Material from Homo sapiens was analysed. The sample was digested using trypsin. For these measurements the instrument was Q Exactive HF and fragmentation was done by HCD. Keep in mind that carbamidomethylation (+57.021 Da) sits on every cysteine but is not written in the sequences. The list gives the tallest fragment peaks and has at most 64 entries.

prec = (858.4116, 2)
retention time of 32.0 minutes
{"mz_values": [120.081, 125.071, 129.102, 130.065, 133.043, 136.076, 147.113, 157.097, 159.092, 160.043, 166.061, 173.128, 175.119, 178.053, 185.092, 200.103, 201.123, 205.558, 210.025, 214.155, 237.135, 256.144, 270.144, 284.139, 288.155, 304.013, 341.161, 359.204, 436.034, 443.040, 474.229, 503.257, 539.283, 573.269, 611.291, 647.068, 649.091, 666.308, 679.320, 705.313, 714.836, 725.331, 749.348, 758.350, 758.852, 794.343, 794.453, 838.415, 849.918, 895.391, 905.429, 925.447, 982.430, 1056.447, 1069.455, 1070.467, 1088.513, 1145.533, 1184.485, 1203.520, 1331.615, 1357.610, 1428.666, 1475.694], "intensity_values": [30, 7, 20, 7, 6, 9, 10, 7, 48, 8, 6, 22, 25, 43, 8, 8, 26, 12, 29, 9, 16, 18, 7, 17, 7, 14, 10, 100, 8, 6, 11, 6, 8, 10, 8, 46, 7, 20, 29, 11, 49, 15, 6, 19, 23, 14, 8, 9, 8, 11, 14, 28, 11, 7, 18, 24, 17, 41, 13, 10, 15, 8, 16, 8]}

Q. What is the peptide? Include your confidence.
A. SLSPWGYSINHDPSR, very strong, 99%

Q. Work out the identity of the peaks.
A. 136.076 -> Y immonium, 157.097 -> int. SP-CO, 159.092 -> W immonium, 173.128 -> a2, 175.119 -> y1, 185.092 -> int. SP, 201.123 -> b2, 256.144 -> int. PW-CO, 270.144 -> b3-H2O, 284.139 -> int. PW, 288.155 -> b3, 341.161 -> int. PWG, 359.204 -> y3, 474.229 -> y4, 573.269 -> y10++, 611.291 -> y5, 666.308 -> y11++, 714.836 -> y12++, 725.331 -> y6, 749.348 -> y13-H2O++, 758.350 -> y13++, 758.852 -> y13++ isotope, 838.415 -> y7, 925.447 -> y8, 1088.513 -> y9, 1145.533 -> y10, 1331.615 -> y11, 1357.610 -> b12, 1428.666 -> y12

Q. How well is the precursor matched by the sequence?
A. m/z (calc) = 858.4104; error = +1.3 ppm.